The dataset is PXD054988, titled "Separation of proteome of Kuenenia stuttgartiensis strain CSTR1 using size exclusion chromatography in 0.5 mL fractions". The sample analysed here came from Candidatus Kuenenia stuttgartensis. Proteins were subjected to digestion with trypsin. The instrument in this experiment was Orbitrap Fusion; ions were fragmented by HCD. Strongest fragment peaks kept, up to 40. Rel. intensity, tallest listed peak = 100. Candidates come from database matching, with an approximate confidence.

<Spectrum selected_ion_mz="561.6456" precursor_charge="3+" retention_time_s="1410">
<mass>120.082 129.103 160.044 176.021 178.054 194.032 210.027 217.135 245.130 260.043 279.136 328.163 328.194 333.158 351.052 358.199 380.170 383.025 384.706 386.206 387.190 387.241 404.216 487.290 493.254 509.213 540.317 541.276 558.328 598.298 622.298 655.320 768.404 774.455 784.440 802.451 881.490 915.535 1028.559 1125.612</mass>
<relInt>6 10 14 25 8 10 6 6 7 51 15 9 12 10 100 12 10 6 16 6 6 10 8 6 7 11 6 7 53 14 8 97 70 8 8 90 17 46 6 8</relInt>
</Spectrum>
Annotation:
mz,ion
655.32,y6
802.45,b8
768.40,y7
558.33,b6
915.54,b9
881.49,y8
384.71,y7 2+
598.30,y5
328.19,b7 2+
380.17,int(GGHQ)
129.10,y1-H2O
328.16,y6 2+
1125.61,y10
784.44,b8-H2O
774.46,a8
404.22,y3
541.28,y4
245.13,int(PF)
540.32,b6-H2O
487.29,b5
386.21,y3-H2O
217.14,int(PF-CO)
1028.56,y9
387.19,y3-NH3
120.08,imm. F
First choice: KGTSIAPFIIGGHQEK (very strong, 99%)
PTMs: none
Formula: C76H123N21O22
Monoisotopic mass: 1681.9152 Da
Error: -0.1 ppm
Cleavages seen: 9 of 15
Organism: Kuenenia stuttgartiensis
Observed mass: 1681.915 Da